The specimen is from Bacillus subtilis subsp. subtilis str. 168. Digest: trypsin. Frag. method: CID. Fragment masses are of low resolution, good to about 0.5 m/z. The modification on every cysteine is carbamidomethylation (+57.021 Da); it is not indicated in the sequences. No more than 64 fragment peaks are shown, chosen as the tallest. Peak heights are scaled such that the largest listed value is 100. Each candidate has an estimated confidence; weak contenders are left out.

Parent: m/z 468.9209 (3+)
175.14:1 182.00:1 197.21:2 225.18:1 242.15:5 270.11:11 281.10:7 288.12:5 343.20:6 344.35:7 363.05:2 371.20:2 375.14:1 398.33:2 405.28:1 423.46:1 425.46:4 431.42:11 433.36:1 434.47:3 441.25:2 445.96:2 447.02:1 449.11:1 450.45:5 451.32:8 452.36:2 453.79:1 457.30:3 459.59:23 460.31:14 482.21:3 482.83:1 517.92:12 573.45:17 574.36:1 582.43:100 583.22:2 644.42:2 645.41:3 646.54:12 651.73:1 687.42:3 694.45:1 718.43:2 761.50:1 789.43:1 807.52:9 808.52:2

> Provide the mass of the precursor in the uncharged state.
1403.741 Da. Working: subtract the proton mass 1.00728 from the m/z, then multiply by 3.

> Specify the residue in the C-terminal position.
Arginine [R].

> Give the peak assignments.
y6 687.42 | y6²⁺ 344.35 | y8²⁺ +FE 482.21 | y9²⁺ +A 517.92 | y10²⁺ +E 582.43 | y11²⁺ +K 646.54 | y11³⁺ 431.42 | b2 +LK 242.15 | b3 +E 371.20 | y10-H2O²⁺ 573.45

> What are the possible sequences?
LKEAFESEKPAR
Certainty: very high

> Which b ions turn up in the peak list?
b2 and b3.